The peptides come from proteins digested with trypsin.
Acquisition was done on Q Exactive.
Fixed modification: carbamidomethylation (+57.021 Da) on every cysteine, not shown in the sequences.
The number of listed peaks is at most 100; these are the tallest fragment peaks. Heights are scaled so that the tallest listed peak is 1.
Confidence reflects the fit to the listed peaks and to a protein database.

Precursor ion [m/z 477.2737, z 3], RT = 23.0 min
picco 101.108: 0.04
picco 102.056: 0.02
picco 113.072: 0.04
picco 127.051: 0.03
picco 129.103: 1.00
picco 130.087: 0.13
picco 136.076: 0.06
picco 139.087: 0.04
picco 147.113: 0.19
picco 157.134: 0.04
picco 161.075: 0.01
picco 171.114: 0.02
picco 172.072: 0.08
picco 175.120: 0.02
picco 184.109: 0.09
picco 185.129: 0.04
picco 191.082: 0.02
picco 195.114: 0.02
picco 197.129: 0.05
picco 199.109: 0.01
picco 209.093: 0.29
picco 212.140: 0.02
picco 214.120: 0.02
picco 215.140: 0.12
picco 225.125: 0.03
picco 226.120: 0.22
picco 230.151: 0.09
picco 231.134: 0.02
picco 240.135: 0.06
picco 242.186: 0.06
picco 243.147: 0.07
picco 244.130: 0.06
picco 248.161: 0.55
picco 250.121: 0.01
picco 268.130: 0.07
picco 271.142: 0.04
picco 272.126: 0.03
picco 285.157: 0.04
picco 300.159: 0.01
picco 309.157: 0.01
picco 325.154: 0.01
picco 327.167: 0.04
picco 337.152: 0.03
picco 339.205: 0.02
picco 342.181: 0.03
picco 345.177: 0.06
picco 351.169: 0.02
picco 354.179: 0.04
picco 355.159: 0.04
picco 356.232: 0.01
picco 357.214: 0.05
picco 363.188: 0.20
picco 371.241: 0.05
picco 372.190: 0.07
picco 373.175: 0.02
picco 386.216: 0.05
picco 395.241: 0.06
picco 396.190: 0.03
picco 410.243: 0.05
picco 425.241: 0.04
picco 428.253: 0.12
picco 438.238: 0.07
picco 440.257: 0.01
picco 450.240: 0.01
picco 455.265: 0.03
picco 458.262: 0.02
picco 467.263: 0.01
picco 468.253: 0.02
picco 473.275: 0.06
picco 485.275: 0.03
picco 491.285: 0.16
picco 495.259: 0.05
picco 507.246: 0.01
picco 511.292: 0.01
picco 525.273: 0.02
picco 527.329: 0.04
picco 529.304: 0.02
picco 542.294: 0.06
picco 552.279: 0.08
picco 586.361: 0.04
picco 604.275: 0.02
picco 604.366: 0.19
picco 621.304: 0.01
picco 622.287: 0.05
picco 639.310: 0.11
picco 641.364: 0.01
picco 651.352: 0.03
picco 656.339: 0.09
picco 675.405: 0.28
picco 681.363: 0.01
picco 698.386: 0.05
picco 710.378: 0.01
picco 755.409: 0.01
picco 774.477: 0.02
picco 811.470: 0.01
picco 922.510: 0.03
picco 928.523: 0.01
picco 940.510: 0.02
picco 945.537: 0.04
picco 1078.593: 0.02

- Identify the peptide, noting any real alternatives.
  NKELGNVALKDTK
Confidence: very high

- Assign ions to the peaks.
  101.108: immonium K, 102.056: immonium E, 113.072: b2-18^2, 129.103: y1-18, 130.087: y1-17, 147.113: y1, 157.134: internal AL-28, 171.114: internal LG, 172.072: internal GN, 185.129: internal AL, 214.120: internal NV, 226.120: b2-17, 230.151: y2-18, 231.134: y2-17, 242.186: internal LK, 243.147: b2, 244.130: internal KD, 248.161: y2, 271.142: internal GNV, 285.157: internal LGN, 300.159: internal ELG, 342.181: internal GNVA, 345.177: y3-18, 354.179: b3-18, 355.159: b3-17, 357.214: internal LKD, 363.188: y3, 372.190: b3, 428.253: internal KELG, 458.262: internal LKDT, 467.263: b4-18, 468.253: b4-17, 473.275: y9^2, 485.275: b4, 491.285: y4, 525.273: b5-17, 542.294: b5, 586.361: y5-18, 604.366: y5, 639.310: b6-17, 656.339: b6, 675.405: y6, 755.409: b7, 774.477: y7, 922.510: b9-17, 928.523: y9-17, 945.537: y9